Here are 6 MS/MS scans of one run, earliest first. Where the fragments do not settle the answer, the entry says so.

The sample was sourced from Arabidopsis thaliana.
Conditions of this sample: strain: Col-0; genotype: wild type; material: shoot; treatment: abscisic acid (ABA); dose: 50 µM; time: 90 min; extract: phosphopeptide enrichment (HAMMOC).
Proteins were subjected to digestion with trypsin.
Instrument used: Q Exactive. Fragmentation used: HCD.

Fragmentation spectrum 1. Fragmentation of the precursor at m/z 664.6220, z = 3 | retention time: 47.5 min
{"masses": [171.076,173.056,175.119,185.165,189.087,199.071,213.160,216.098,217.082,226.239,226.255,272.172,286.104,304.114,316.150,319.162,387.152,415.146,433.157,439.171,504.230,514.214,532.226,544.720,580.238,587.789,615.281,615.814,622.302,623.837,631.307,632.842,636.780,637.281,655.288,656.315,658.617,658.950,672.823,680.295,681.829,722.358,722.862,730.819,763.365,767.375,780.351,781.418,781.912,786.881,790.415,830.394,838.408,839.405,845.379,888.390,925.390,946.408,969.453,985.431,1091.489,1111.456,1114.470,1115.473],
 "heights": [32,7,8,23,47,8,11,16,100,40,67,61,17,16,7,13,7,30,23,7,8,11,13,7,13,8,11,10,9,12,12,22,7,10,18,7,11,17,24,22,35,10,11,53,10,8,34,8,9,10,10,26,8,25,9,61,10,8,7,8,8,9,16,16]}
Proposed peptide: TDSEVTSLAASS[+79.9663]PARS[+79.9663]PR (0.80); or TDSEVTSLAAS[+79.9663]SPARS[+79.9663]PR (0.15)
Explained peaks (first sequence): 175.119 = y1, 189.087 = a2, 199.071 = b2-H2O, 217.082 = b2, 272.172 = y2, 286.104 = b3-H2O, 304.114 = b3, 316.150 = SEV internal, 415.146 = b4-H2O, 433.157 = b4, 439.171 = y3, 504.230 = a5, 514.214 = b5-H2O, 532.226 = b5, 544.720 = y9++, 580.238 = y10++, 587.789 = y11-H3PO4++, 631.307 = y12-H3PO4++, 636.780 = y11++, 637.281 = y11++ iso1, 658.617 = prec-H2O+++, 658.950 = prec-NH3+++, 680.295 = y12++, 681.829 = y13-H3PO4++, 730.819 = y13++, 763.365 = y6, 780.351 = y14++, 839.405 = y16-H3PO4++, 888.390 = y16++

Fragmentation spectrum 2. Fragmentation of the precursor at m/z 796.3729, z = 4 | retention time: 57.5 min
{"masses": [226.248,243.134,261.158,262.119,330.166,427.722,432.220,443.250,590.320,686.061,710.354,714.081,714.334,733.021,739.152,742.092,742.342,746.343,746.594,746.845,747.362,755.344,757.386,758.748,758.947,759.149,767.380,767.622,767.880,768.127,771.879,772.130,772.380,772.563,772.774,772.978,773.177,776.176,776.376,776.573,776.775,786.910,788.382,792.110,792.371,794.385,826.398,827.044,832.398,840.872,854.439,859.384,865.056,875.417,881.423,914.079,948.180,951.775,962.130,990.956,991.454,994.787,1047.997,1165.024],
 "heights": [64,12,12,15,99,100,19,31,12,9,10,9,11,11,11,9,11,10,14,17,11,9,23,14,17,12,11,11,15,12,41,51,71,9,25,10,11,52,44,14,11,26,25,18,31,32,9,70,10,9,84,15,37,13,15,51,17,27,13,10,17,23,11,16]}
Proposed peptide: SLEIFNPS[+79.9663]SGKETHGSTSSSSKPPLDGNNK (0.35); or SLEIFNPSS[+79.9663]GKETHGSTSSSSKPPLDGNNK (0.25); or SLEIFNPSSGKET[+79.9663]HGSTSSSSKPPLDGNNK (0.05)
Explained peaks (first sequence): 243.134 = LE internal, 261.158 = y2, 262.119 = FN internal, 330.166 = b3, 427.722 = y8++, 432.220 = y4, 443.250 = b4, 590.320 = b5, 714.081 = y27++++, 714.334 = y27++++ iso1, 746.343 = y28++++, 746.594 = y28++++ iso1, 746.845 = y28++++ iso2, 757.386 = y7, 771.879 = prec-H3PO4++++, 772.130 = prec-H3PO4++++ iso1, 772.380 = prec-H3PO4++++ iso2, 788.382 = y16++, 792.110 = prec-NH3++++, 827.044 = y24+++, 854.439 = y8, 865.056 = y25+++, 914.079 = y26+++, 951.775 = y27+++, 994.787 = y28+++, 1165.024 = b22++

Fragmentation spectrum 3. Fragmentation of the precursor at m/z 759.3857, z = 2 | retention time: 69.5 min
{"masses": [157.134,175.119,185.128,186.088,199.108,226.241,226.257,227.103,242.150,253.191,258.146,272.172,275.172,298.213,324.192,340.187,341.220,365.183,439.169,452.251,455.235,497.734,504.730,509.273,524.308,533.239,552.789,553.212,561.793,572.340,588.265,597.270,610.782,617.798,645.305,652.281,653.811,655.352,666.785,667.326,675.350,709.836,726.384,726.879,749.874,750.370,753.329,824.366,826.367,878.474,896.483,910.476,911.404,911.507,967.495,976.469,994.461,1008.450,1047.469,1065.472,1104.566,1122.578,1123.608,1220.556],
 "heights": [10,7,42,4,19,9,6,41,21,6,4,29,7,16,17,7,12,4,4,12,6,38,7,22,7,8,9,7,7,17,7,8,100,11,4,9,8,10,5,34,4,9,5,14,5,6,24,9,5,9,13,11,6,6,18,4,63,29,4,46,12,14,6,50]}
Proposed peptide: LALPEPASS[+79.9663]PTVQK (0.65); or LALPEPAS[+79.9663]SPTVQK (0.20)
Explained peaks (first sequence): 157.134 = a2, 185.128 = b2, 199.108 = PT internal, 227.103 = PE internal, 258.146 = y2-NH3, 275.172 = y2, 298.213 = b3, 340.187 = LPE internal, 497.734 = y9++, 524.308 = b5, 561.793 = y11-H3PO4++, 572.340 = y5, 610.782 = y11++, 667.326 = y12++, 826.367 = y7, 896.483 = y9-H3PO4, 994.461 = y9, 1122.578 = y11-H3PO4, 1220.556 = y11

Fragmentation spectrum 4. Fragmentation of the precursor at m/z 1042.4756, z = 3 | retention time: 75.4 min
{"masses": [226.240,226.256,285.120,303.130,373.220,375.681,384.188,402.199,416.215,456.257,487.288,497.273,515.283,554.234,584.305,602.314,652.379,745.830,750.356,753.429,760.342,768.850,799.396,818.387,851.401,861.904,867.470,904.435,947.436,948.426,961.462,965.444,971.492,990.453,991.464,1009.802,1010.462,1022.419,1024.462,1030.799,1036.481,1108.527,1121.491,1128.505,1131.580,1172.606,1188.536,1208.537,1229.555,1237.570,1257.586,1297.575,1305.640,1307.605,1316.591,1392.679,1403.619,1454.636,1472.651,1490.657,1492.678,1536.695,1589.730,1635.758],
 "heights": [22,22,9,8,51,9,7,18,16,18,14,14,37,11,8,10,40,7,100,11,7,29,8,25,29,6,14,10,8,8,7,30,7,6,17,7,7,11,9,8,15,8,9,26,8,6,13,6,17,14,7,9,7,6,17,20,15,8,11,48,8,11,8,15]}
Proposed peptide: VSGSAISGGTSGFEGNQVSSSTYNTPVT[+79.9663]PTR (0.99)
Mods: phosphorylation on T28
Formula: C127H202N37O53P
Error: +2.0 ppm
Order not shown by the fragments: V1-A5, G8-S11, G15-Q17, P26-V27, P29-R31
Explained peaks: 303.130 = SGSA internal, 373.220 = y3, 375.681 = y6++, 384.188 = b5-H2O, 402.199 = b5, 456.257 = y4-H3PO4, 487.288 = a6, 497.273 = b6-H2O, 515.283 = b6, 554.234 = y4, 584.305 = b7-H2O, 602.314 = b7, 652.379 = y6-H3PO4, 745.830 = y13++, 750.356 = y6, 753.429 = y7-H3PO4, 799.396 = b10-H2O, 851.401 = y7, 867.470 = y8-H3PO4, 904.435 = b11, 947.436 = y8-H2O, 948.426 = y8-NH3, 961.462 = b12, 965.444 = y8, 1108.527 = b13, 1128.505 = y9, 1131.580 = y10-H3PO4, 1229.555 = y10, 1237.570 = b14, 1305.640 = y12-H3PO4, 1316.591 = y11, 1392.679 = y13-H3PO4, 1403.619 = y12, 1472.651 = y13-H2O, 1490.657 = y13, 1536.695 = b17, 1589.730 = y14, 1635.758 = b18

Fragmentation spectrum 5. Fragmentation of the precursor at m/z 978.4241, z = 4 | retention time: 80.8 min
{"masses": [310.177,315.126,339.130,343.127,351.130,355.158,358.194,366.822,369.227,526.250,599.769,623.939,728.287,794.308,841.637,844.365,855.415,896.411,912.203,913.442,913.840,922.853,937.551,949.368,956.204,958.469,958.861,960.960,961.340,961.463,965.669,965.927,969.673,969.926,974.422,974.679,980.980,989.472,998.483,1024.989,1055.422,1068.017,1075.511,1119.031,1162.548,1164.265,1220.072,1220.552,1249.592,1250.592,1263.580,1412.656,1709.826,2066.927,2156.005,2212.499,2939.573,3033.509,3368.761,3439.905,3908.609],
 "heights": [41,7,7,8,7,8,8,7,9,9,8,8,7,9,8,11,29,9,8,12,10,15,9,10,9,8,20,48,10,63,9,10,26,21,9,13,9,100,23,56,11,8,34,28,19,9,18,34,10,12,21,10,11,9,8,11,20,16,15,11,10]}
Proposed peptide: NSSKPC[+57.0215]S[+79.9663]TIGDSASDSSTAGPNPSLYNHPEFVTDYK (0.30); or NS[+79.9663]SKPC[+57.0215]STIGDSASDSSTAGPNPSLYNHPEFVTDYK (0.25); or NSS[+79.9663]KPC[+57.0215]STIGDSASDSSTAGPNPSLYNHPEFVTDYK (0.25); or NSSKPC[+57.0215]ST[+79.9663]IGDSASDSSTAGPNPSLYNHPEFVTDYK (0.05)
Explained peaks (first sequence): 310.177 = y2, 526.250 = y4, 728.287 = b14-NH3++, 794.308 = b15++, 844.365 = b8-H3PO4, 855.415 = y14++, 922.853 = b18-H2O++, 958.861 = b19-NH3++, 960.960 = y16++, 961.463 = y16++ iso1, 989.472 = y17++, 998.483 = y8, 1024.989 = y18++, 1055.422 = b9, 1075.511 = y19++, 1119.031 = y20++, 1162.548 = y21++, 1220.072 = y22++, 1249.592 = y10, 1250.592 = y10 iso1, 1263.580 = y23++, 1412.656 = y11, 1709.826 = y14

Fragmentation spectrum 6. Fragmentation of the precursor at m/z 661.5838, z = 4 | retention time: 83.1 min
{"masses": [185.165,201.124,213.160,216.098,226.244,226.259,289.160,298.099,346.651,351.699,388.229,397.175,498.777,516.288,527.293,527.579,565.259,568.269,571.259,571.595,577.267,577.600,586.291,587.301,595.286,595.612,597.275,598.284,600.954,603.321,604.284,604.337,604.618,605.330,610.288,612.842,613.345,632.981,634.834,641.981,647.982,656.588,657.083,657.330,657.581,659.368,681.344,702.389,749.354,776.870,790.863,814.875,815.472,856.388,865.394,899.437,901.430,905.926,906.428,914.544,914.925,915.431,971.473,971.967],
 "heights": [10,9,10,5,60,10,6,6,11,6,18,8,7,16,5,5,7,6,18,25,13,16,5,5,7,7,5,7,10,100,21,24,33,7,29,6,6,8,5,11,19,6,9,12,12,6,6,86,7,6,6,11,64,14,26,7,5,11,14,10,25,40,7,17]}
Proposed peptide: HC[+57.0215]GISHTGSFKDLGMTVLVSQVNR (0.99)
Mods: carbamidomethylation on C2
Formula: C112H183N35O35S2
Error: +0.1 ppm
Order not shown by the fragments: H1-C2, G3-H6, G8-G14, N23-R24
Explained peaks: 185.165 = VL-CO internal, 201.124 = IS internal, 213.160 = VL internal, 216.098 = SQ internal, 289.160 = y2, 298.099 = b2, 346.651 = b6++, 351.699 = y6++, 388.229 = y3, 397.175 = b7++, 516.288 = y4, 577.267 = b16+++, 577.600 = b16+++ iso1, 586.291 = y5-NH3, 603.321 = y5, 610.288 = b17+++, 647.982 = b18+++, 657.083 = prec-H2O++++, 657.330 = prec-NH3++++, 657.581 = prec-NH3++++ iso1, 702.389 = y6, 749.354 = b14++, 814.875 = b15++, 815.472 = y7, 856.388 = b16-H2O++, 865.394 = b16++, 905.926 = b17-H2O++, 906.428 = b17-NH3++, 914.544 = y8, 914.925 = b17++, 915.431 = b17++ iso1, 971.473 = b18++, 971.967 = b18++ iso1